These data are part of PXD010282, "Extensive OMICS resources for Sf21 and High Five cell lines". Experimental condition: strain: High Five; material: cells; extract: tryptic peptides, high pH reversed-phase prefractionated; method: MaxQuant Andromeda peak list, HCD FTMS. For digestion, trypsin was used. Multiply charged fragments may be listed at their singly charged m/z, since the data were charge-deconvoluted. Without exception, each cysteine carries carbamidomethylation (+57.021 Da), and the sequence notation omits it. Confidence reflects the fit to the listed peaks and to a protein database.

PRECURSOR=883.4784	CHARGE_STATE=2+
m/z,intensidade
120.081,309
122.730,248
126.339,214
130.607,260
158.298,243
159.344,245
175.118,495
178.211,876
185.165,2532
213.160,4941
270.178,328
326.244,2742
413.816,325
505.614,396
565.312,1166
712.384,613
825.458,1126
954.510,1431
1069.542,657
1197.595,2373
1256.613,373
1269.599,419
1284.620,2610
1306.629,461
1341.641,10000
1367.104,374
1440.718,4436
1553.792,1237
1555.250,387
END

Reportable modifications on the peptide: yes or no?
No, nothing to report.

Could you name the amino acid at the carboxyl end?
Arginine, R.

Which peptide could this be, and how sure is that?
* VLLVGSGADELFGGYIR	0.99

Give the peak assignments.
y(1) 175.118
y(5) 565.312
y(6) 712.384
y(7) 825.458
y(8) 954.510
y(9) 1069.542
y(11) 1197.595
y(12) 1284.620
y(13) 1341.641
y(14) 1440.718
y(15) 1553.792
b(2) 213.160
b(3) 326.244
a(2) 185.165
immonium F 120.081

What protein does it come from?
Asparagine synthetase domain-containing protein CG17486 (LOC113493143, A0A7E5VEQ5, Trichoplusia ni), residues 452 to 468.